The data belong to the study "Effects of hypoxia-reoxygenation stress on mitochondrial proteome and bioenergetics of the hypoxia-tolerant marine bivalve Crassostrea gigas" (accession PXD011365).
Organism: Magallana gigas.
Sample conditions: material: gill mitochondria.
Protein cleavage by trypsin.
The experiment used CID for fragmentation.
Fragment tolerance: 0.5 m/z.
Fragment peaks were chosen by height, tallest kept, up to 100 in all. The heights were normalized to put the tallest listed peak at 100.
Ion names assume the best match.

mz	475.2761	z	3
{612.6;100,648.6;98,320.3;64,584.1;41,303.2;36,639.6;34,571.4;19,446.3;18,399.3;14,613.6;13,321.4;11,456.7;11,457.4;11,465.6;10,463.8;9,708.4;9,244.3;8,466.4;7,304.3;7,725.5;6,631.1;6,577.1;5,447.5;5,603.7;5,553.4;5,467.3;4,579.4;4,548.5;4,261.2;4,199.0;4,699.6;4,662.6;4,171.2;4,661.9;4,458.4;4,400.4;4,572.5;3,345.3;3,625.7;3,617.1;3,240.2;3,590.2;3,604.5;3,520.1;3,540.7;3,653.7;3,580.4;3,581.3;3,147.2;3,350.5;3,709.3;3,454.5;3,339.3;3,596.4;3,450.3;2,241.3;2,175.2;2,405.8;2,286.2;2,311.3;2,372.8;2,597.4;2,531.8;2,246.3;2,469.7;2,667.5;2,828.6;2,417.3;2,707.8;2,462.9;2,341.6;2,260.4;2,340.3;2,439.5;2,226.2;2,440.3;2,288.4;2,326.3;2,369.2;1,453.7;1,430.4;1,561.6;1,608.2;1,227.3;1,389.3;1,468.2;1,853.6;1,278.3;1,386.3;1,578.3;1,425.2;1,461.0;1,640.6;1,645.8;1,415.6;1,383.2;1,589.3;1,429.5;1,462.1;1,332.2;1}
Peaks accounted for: y1 +K 147.2, y3 +VV 345.3, y5 +PE 571.4, y6 +K 699.6, y11 2+ 584.1, y12 2+ +E 648.6, b6 596.4, b7 +E 725.5, b12 2+ 639.6, b2-H2O 240.2, b7-NH3 708.4, y5 isotope 572.5, b7-NH3 isotope 709.3
Top hit: KEAGPLEKPEVVK (0.99)
Modifications: none
Calculated mass: 1422.8082 Da
Explained intensity: 32%
Backbone bonds with an ion: 7 of 12
Observed mass: 1422.806 Da
Stretches of unproven order: A3-L6, P9-E10